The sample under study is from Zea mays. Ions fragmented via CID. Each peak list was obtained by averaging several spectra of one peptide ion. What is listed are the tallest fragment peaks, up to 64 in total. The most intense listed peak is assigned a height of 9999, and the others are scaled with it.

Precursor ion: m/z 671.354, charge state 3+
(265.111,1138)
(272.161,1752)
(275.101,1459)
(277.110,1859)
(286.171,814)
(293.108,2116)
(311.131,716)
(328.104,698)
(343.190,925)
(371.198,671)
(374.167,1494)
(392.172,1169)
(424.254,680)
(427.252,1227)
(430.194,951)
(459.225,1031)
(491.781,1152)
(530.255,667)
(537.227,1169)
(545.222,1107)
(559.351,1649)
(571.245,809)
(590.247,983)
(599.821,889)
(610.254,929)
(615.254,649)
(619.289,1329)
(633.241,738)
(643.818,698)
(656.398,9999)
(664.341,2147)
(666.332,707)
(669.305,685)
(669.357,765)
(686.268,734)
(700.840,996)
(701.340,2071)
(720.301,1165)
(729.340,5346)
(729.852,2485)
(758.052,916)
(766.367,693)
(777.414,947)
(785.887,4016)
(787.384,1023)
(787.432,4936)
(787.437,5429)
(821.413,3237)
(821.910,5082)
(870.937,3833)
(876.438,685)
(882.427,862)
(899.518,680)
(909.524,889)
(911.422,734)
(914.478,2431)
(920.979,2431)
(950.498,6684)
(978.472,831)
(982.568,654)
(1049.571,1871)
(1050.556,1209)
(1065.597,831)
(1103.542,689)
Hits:
- TAVVALGDEELHLVAMTSR (high)
Modifications: none
Bond coverage: 8 of 18
Peak labels: 272.161 b3, 424.254 b5-H2O, 664.341 y6, 700.840 y12++, 729.340 y13++, 729.852 y13++ iso1, 777.414 y7, 785.887 y14++, 821.413 y15++, 821.910 y15++ iso1, 870.937 y16++, 914.478 y8